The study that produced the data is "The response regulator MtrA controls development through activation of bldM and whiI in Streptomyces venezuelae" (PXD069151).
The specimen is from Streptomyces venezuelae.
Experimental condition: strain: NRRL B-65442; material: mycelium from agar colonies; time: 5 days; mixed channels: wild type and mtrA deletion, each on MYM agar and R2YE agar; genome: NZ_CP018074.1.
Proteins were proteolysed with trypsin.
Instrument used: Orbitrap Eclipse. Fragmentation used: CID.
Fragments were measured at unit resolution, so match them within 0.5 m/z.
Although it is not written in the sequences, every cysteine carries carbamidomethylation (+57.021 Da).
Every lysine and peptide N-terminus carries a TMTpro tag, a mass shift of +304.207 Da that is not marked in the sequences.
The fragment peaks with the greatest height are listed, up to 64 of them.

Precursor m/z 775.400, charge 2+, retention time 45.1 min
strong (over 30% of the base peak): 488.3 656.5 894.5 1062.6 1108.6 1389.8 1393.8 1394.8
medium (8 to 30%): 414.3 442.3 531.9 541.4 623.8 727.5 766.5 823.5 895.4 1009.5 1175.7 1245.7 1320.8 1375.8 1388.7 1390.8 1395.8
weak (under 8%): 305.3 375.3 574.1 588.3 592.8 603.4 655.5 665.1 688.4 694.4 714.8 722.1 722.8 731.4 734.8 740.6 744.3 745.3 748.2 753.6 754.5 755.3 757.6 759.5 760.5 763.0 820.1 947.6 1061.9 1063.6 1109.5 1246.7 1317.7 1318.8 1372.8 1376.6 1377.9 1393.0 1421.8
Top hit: HVDAGYDIAER
How sure: 99%
Chemical formula: C61[13C]7H105N17[15N]2O22
Calculated monoisotopic mass: 1548.7857 Da
Share of listed intensity explained: 58%
Bond coverage: 9 of 10
Protein: Urocanate hydratase (hutU, A0A5P2B0D8)
Observed mass: 1548.785 Da
Order taken from the database: G5-Y6
Explained peaks: y3 = 375.3, a1 = 414.3, b1 = 442.3, y4 = 488.3, b7++ = 531.9, b2 = 541.4, y5 = 603.4, b3 = 656.5, b4 = 727.5, y7 = 823.5, y8 = 894.5, y8 isotope = 895.4, b6 = 947.6, y9 = 1009.5, b7 = 1062.6, b7 isotope = 1063.6, y10 = 1108.6, y10 isotope = 1109.5, b8 = 1175.7, b9 = 1246.7, b10 = 1375.8